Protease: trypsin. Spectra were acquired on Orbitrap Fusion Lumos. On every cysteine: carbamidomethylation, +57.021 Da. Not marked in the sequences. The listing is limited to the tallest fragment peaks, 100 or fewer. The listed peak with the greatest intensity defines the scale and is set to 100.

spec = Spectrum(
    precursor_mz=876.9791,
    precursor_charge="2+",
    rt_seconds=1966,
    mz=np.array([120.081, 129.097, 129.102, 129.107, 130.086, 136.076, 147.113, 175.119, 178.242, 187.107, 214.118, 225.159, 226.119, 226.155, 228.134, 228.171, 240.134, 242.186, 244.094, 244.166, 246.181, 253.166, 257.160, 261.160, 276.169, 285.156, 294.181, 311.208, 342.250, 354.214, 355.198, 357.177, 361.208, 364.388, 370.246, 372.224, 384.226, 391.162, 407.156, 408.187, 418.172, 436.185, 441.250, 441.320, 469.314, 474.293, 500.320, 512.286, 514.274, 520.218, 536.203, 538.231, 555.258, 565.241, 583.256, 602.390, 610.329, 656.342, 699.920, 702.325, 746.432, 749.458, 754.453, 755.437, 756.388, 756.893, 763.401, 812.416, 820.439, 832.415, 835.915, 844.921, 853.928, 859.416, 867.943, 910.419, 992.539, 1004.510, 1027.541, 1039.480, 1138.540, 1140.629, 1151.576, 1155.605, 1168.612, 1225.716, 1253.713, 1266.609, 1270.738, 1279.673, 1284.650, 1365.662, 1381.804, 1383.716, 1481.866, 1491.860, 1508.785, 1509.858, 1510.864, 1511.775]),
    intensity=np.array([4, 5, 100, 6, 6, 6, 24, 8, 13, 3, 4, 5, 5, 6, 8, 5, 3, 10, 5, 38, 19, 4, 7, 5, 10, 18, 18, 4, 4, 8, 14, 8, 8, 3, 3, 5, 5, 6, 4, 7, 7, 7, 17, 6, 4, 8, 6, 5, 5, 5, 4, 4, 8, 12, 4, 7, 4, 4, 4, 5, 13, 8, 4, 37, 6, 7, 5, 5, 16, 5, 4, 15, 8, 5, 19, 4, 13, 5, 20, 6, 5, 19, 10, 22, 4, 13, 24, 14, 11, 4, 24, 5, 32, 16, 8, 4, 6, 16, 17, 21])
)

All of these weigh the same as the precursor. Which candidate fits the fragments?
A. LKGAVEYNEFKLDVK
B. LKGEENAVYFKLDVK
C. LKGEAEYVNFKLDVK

(A)

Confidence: 99%
Peak identities:
F immonium 120.081
y1-H2O 129.102
y1-NH3 130.086
Y immonium 136.076
y1 147.113
b2-NH3 225.159
internal GAV 228.134
y2-H2O 228.171
b2 242.186
y2 246.181
internal KGA 257.160
a4 342.250
internal GAVE 357.177
y3 361.208
b4 370.246
internal NEF 391.162
internal EYN 407.156
a5 441.320
b5 469.314
y4 474.293
internal EYNE 536.203
y5 602.390
y6 749.458
y13++ 756.388
y13++ 13C 756.893
y14++ 820.439
y8 992.539
b9 1004.510
b10 1151.576
y9 1155.605
b11 1279.673
y10 1284.650
y11 1383.716
y13 1511.775
Likely co-fragmented peptide: IRELLEGSELIKQPK, charge 2, m/z 877.01; its peaks: y2 244.166, y3 372.224, y4 500.320, b9 1027.541, b10 1140.629, b11 1253.713, b12 1381.804, b13 1509.858